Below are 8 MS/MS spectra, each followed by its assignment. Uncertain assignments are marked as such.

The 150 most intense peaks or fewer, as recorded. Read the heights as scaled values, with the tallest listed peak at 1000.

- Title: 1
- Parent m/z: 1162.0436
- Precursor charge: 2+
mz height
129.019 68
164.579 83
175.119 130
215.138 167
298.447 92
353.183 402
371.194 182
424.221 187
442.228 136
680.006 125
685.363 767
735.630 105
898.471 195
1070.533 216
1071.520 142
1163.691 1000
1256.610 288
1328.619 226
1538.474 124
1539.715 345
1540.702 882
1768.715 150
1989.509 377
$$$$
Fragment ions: 175.119 [y1 +R] | 685.363 [y6] | 898.471 [y9 +AAA] | 1070.533 [y11 +GD] | 1256.610 [y13 +AD] | 1539.715 [y16 +PDA] | 371.194 [b3 +ELQ] | 442.228 [b4 +A] | 353.183 [b3-H2O] | 424.221 [b4-H2O] | 215.138 [a2]
Best candidate: ELQALDNPDAADGDAAAPNALDR (fairly confident, 90%)
Formula: C95H151N29O39
Calculated mass: 2322.0724 Da
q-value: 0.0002
Neutral mass: 2322.073 Da
Stretches of unproven order: E1-Q3, L5-N7, P8-A10, A11-D12, G13-D14, P18-D22

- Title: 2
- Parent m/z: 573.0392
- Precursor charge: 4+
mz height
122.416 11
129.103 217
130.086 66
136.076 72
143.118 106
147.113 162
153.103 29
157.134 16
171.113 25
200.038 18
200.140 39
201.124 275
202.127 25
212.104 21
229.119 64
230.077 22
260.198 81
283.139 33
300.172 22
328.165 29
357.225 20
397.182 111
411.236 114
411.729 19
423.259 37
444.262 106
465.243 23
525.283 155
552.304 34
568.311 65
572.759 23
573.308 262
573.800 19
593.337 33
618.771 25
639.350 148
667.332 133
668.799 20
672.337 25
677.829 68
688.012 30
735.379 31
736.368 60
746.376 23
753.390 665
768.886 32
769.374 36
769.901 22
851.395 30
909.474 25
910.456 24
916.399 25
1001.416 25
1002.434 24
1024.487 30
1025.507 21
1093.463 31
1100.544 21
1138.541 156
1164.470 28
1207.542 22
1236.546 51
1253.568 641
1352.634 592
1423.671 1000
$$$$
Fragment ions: 147.113 [y1 +K] | 260.198 [y2 +I] | 423.259 [y3 +Y] | 552.304 [y4 +E] | 667.332 [y5 +D] | 909.474 [y7 +NK] | 1024.487 [y8 +D] | 1138.541 [y9 +N] | 1253.568 [y10 +D] | 1352.634 [y11 +V] | 1423.671 [y12 +A] | 768.886 [y13^2 +I] | 229.119 [b2 +DL] | 568.311 [b6] | 639.350 [b7 +A] | 753.390 [b8 +N] | 129.103 [y1-H2O] | 130.086 [y1-NH3] | 1236.546 [y10-NH3] | 618.771 [y10-NH3^2] | 735.379 [b8-H2O] | 736.368 [b8-NH3] | 201.124 [a2] | 143.118 [int. AV-CO] | 171.113 [int. AV] | 212.104 [int. PGG] | 230.077 [int. DN] | 283.139 [int. PGGA] | 397.182 [int. PGGAN] | 136.076 [Y immonium] | 202.127 [a2 13C]
Best candidate: DLKPGGANIAVDNDNKDEYIK (confident, 99%)
Formula: C98H157N27O36
Calculated mass: 2288.1285 Da
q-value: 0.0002
Neutral mass: 2288.128 Da
Stretches of unproven order: D1-L2, K3-G6, N15-K16

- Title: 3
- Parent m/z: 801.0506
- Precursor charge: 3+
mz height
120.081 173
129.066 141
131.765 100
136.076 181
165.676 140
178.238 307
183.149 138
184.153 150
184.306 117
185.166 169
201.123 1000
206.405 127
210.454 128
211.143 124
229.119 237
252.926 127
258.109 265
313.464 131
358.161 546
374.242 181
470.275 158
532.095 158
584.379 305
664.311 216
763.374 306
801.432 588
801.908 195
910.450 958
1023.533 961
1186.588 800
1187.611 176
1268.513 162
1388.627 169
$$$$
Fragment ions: 374.242 [y3 +VQK] | 584.379 [y5 +PI] | 229.119 [b2 +DI] | 358.161 [b3 +E] | 763.374 [y13-H2O^2] | 201.123 [a2]
Best candidate: DIEVIC(+57.02)QEMEEQQNAPIVQK (tentative, 60%)
Neutral mass: 2400.130 Da

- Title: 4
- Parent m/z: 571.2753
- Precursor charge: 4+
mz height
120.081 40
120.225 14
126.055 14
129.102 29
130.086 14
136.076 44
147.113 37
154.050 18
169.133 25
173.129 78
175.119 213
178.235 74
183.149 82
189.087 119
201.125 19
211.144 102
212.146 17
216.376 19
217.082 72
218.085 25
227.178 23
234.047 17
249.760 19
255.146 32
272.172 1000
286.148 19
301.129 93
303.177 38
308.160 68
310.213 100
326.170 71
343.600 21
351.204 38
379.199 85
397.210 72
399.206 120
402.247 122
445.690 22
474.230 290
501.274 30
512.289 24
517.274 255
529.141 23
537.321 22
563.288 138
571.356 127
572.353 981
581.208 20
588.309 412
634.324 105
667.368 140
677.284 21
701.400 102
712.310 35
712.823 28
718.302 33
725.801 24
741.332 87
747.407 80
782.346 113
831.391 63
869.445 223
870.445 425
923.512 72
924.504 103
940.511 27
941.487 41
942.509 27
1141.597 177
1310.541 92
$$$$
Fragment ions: 175.119 [y1 +R] | 303.177 [y2 +Q] | 402.247 [y3 +V] | 517.274 [y4 +D] | 588.309 [y5 +A] | 701.400 [y6 +L] | 351.204 [y6^2] | 211.144 [b2 +LP] | 326.170 [b3 +D] | 712.310 [b14^2] | 286.148 [y2-NH3] | 308.160 [b3-H2O] | 782.346 [b16-H2O^2] | 183.149 [a2] | 120.081 [F immonium] | 212.146 [b2 13C]
Best candidate: LPDGSSHTAHFSADGTLADVQR (fairly confident, 90%)
Formula: C96H148N30O35
Calculated mass: 2281.0723 Da
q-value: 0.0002
Neutral mass: 2281.072 Da
Stretches of unproven order: L1-P2, G4-D14, G15-T16

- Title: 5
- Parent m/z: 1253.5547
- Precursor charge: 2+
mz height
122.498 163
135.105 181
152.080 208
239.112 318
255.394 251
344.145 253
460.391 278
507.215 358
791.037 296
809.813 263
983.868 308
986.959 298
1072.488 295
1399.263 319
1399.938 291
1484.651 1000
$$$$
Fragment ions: 1072.488 [y8] | 1484.651 [y11 +PWE] | 507.215 [b4] | 344.145 [int. VDE]
Best candidate: YVDEVVMDAPWEYDEEFLEK (tentative, 60%)
Neutral mass: 2505.095 Da

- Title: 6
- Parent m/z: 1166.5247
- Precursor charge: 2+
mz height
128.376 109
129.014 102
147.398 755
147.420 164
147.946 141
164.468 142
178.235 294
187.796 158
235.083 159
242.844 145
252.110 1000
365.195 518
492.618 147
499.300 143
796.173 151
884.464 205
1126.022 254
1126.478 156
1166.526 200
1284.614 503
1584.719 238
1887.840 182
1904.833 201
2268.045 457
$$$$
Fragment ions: 499.300 [y4] | 252.110 [b2 +NH] | 365.195 [b3 +L] | 884.464 [y9-CH4SO] | 1284.614 [y13-CH4SO] | 235.083 [b2-NH3] | 1166.526 [prec^2]
Best candidate: NHLTAM(+15.99)NWGVEDTSGGM(+15.99)PLNR (tentative, 60%)
Neutral mass: 2331.035 Da

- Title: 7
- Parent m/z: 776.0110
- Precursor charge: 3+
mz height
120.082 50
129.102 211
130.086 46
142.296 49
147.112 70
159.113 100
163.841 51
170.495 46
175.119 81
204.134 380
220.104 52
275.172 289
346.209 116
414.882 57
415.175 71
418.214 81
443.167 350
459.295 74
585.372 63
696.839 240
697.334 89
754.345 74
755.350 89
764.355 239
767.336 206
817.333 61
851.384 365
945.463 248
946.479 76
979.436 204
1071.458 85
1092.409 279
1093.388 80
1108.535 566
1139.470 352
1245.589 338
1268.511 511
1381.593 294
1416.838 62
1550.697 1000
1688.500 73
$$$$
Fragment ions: 175.119 [y1 +R] | 418.214 [y3 +GW] | 764.355 [y6 +SMQ] | 851.384 [y7 +S] | 979.436 [y9 +GA] | 1139.470 [y10 +C(+57.02)] | 1268.511 [y11 +E] | 1381.593 [y12 +L] | 755.350 [y13^2 +K] | 817.333 [b8] | 159.113 [a2]
Best candidate: VSSDEANNKLEC(+57.02)GASSMQGWR (fairly confident, 90%)
Formula: C93H148N30O36S2
Calculated mass: 2325.0114 Da
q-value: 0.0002
Neutral mass: 2325.011 Da
Stretches of unproven order: V1-N8, G13-A14, S16-Q18, G19-W20

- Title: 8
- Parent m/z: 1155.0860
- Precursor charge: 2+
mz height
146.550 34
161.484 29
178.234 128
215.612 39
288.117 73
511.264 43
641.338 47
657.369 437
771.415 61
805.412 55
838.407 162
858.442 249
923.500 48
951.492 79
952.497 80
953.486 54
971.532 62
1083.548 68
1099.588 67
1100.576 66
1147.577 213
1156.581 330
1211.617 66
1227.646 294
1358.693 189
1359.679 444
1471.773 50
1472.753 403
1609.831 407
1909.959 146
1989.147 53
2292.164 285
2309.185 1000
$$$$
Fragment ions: 657.369 [y6] | 771.415 [y7 +N] | 858.442 [y8 +S] | 971.532 [y9 +L] | 1099.588 [y10 +Q] | 1227.646 [y11 +Q] | 1358.693 [y12 +M] | 1471.773 [y13 +L] | 288.117 [b3 +TGE] | 838.407 [b8] | 951.492 [b9 +L] | 923.500 [a9] | 2309.185 [prec] | 952.497 [b9 13C]
Best candidate: TGEITAQHLMQQLSNPGLQSR (fairly confident, 90%)
Formula: C96H161N31O33S
Calculated mass: 2308.1594 Da
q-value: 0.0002
Neutral mass: 2308.157 Da
Stretches of unproven order: T1-E3, I4-H8, P16-R21

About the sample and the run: Species listed for the study: Spodoptera frugiperda and Trichoplusia ni. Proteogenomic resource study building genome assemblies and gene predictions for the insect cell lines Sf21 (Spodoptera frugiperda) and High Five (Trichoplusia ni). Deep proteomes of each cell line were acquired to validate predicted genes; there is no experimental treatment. Enzyme: trypsin. The software merged each recognised isotope cluster into one peak at charge 1.